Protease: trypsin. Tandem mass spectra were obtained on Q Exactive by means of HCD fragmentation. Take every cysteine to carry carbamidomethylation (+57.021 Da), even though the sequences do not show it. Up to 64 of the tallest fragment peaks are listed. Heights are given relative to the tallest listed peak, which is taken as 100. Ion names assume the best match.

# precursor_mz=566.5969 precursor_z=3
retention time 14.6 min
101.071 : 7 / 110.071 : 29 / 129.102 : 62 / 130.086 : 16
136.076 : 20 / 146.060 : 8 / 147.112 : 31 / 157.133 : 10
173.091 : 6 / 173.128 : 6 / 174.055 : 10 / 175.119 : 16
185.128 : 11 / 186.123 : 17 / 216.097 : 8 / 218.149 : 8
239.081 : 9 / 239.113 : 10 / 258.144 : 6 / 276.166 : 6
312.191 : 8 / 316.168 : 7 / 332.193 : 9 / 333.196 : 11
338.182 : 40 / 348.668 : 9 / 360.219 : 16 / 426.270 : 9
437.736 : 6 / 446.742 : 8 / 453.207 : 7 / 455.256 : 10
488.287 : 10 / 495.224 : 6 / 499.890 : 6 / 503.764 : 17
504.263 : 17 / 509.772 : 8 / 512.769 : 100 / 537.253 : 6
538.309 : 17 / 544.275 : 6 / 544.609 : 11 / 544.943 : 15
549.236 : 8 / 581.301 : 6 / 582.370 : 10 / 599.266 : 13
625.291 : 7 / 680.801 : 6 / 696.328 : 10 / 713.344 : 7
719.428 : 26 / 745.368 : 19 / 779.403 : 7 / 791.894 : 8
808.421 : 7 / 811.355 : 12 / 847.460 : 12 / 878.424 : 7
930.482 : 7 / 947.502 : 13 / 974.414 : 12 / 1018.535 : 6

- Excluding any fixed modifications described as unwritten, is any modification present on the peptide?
  Yes, as follows: deamidation on Q6.

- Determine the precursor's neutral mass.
  Evaluating 3 × (m/z − 1.00728) gives 1696.769 Da.

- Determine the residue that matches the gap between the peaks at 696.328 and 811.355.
  A difference of 115.027 is observed; it matches aspartate (D), residue mass 115.027.

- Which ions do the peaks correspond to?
  y1 at 175.119, y3 at 453.207, y4 at 581.301, y5 at 696.328, y5^2+ at 348.668, y6 at 811.355, y7 at 974.414, y12^3+ at 499.890, b3 at 338.182, b6 at 625.291, b12^2+ at 680.801, a2 at 173.128, imm H at 110.071, imm Y at 136.076

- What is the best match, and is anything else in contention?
  VTHTGQ[+0.9840]VYDDKDYR (0.95)